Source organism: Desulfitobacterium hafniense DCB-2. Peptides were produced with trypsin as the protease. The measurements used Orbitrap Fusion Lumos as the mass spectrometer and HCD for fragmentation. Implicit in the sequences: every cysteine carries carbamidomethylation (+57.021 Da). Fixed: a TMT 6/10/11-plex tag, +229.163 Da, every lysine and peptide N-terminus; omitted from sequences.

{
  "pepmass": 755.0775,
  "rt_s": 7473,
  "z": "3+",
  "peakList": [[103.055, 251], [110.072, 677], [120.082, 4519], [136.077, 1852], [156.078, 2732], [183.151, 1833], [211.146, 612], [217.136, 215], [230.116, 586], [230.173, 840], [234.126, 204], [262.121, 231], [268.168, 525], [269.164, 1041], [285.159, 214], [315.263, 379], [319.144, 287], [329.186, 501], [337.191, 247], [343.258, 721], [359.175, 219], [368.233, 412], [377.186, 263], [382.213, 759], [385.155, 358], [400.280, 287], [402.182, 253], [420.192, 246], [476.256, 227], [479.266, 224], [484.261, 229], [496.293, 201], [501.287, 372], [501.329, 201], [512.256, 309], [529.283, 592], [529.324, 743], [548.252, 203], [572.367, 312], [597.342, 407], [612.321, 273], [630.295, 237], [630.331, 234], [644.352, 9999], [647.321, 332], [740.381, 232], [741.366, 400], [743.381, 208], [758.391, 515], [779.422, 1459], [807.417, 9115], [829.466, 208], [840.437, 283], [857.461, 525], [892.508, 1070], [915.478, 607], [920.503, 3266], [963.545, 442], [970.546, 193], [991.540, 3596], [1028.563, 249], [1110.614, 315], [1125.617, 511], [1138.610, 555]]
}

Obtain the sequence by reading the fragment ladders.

Charge 3+ and m/z 755.0775 put the neutral mass of the precursor at 2262.211 Da.

y-ion series, C-terminus onward, starting at 19.018 (water plus a proton):
y1 156.078: +137.060 = H
y2 269.164: +113.086 = L/I
y3 368.233: +99.069 = V
y4 496.293: +128.060 = Q
y5 597.342: +101.049 = T
y(n) 915.478: +318.136 = an open gap
y(n) 1028.563: +113.085 = L/I
y(n) 1125.617: +97.054 = P
How far from the last y ion to MH+? 1137.60 = an open gap

b series, read from the N-terminus, beginning at a proton (1.007):
b1 343.258: +342.251 = L/I with the terminal +229.16
b2 400.280: +57.022 = G
b3 529.324: +129.044 = E
b4 644.352: +115.028 = D
b5 807.417: +163.065 = Y
b6 920.503: +113.086 = L/I
b7 991.540: +71.037 = A
b8 1138.610: +147.070 = F

So far the sequence reads LGEDYLAFPL<318.136>TQVLH, with masses in place of the unread parts. Each L may be isoleucine.

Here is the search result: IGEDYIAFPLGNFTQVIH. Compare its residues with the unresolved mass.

GNF weighs 318.133, for the gap of 318.136.
The whole peptide comes to 2262.189 Da, against 2262.211 measured.

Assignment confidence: 0.99
Fragment annotation: 110.072: imm(H), 120.082: imm(F), 136.077: imm(Y), 156.078: y1+, 183.151: PL-CO internal, 211.146: PL internal, 230.116: TQ internal, 230.173: whole tag, 234.126: NF-CO internal, 262.121: NF internal, 268.168: PLG internal, 269.164: y2+, 285.159: LGN internal, 315.263: a1+, 319.144: GNF internal, 329.186: TQV internal, 343.258: b1+, 359.175: FTQ-H2O internal, 368.233: y3+, 377.186: FTQ internal, 382.213: PLGN internal, 400.280: b2+, 420.192: GNFT internal, 476.256: FTQV internal, 479.266: y4-NH3+, 496.293: y4+, 501.329: a3+, 529.283: PLGNF internal, 529.324: b3+, 597.342: y5+, 630.331: PLGNFT internal, 644.352: b4+, 779.422: a5+, 807.417: b5+, 892.508: a6+, 915.478: y8+, 920.503: b6+, 963.545: a7+, 991.540: b7+, 1028.563: y9+, 1110.614: a8+, 1125.617: y10+, 1138.610: b8+